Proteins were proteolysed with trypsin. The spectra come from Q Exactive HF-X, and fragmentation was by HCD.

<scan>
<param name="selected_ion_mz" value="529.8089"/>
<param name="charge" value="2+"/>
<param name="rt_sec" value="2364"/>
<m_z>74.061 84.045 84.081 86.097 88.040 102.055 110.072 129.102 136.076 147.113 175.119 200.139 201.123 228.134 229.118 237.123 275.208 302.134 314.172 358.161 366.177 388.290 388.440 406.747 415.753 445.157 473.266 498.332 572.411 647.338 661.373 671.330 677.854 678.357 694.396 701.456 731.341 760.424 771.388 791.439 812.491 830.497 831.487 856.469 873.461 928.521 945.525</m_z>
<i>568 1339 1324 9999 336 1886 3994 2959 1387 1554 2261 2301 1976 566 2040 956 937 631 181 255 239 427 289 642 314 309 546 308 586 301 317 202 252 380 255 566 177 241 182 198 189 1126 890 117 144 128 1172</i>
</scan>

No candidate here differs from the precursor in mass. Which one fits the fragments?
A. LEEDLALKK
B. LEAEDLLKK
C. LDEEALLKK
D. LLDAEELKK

It's C: LDEEALLKK. Count of matched b and y ions: 7 for A, 7 for B, 12 for C and 6 for D.

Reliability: 0.99
Peak assignments: y1 147.113, y2 275.208, y3 388.290, y5 572.411, y6 701.456, y7 830.497, y7²⁺ 415.753, y8 945.525, y8²⁺ 473.266, b2 229.118, b3 358.161, b6 671.330, y1-H2O 129.102, y7-H2O 812.491, y7-H2O²⁺ 406.747, a2 201.123, internal EAL 314.172, internal DEEA 445.157, immonium E-H2O 84.045, immonium K-NH3 84.081, immonium L/I 86.097, immonium D 88.040, immonium E 102.055